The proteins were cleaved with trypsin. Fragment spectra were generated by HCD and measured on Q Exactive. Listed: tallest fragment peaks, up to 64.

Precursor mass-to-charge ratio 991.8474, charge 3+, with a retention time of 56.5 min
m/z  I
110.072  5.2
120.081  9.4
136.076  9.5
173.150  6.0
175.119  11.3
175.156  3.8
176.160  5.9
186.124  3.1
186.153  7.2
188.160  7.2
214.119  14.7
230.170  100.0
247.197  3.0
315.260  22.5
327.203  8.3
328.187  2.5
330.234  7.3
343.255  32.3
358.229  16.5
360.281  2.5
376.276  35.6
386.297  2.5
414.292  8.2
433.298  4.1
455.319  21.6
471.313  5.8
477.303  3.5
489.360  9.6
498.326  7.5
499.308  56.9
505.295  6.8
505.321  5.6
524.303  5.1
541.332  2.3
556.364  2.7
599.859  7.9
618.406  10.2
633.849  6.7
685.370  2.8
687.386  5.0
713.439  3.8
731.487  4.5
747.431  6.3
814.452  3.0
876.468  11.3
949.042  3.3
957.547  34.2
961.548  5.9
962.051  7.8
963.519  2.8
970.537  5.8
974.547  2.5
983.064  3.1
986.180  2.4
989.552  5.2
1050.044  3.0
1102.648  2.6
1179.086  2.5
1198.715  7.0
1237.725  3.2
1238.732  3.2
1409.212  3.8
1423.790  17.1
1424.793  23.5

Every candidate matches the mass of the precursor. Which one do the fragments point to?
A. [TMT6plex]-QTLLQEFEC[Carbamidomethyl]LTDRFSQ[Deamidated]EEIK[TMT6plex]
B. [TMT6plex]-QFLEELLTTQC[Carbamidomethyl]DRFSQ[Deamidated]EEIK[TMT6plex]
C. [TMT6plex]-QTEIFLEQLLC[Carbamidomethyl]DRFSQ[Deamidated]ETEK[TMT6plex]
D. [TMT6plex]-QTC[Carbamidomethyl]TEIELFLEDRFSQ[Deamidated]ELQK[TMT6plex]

Select B ([TMT6plex]-QFLEELLTTQC[Carbamidomethyl]DRFSQ[Deamidated]EEIK[TMT6plex]).

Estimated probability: 0.90
Annotation:
immonium F	120.08
intact tag	230.17
a1	330.23
b1	358.23
y1	376.28
a2	477.30
y2	489.36
b2	505.30
y3	618.41
y8++	633.85
b4	747.43
b5	876.47
y6	963.52
parent-NH3+++	986.18
b6	989.55